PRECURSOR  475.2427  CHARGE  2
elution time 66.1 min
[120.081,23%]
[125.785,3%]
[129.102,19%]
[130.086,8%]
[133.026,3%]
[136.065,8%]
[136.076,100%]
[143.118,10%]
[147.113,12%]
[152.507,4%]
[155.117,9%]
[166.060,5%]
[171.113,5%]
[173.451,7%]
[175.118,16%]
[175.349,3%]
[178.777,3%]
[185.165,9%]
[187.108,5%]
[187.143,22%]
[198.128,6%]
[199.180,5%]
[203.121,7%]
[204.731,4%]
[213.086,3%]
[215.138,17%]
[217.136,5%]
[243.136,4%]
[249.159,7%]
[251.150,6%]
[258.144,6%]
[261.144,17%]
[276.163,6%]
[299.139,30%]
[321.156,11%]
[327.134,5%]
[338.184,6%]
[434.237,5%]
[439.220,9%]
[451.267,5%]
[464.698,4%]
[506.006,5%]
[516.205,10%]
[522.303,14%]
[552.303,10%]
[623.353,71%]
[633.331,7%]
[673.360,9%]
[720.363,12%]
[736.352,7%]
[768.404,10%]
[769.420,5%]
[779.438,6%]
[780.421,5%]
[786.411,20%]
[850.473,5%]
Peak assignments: [(175.118, "y1 +R"), (338.184, "y2 +Y"), (451.267, "y3 +L"), (522.303, "y4 +A"), (623.353, "y5 +T"), (786.411, "y6 +Y"), (327.134, "b2 +YY"), (321.156, "y2-NH3"), (434.237, "y3-NH3"), (768.404, "y6-H2O"), (299.139, "a2"), (136.076, "immonium Y")]
Proposed sequence: YYTALYR
Conf.: 0.99
PTMs: none; Theoretical neutral mass: 948.4705 Da; Error: +0.3 ppm; Cleavages seen: 6 of 6; Protein match: CCAAT/enhancer-binding protein zeta (CEBPZ, Q03701); Protein's organism: Homo sapiens; Measured neutral mass: 948.471 Da

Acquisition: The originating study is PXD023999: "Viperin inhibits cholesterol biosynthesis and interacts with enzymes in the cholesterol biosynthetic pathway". Sample source (organism): Homo sapiens. Sample details: strain: HEK293T; material: cells; genotype: 3x-FLAG empty vector; treatment: anti-FLAG pull-down; extract: anti-FLAG immunoprecipitation. The protease used was trypsin. MS2 spectra: HCD, acquired on Orbitrap Fusion.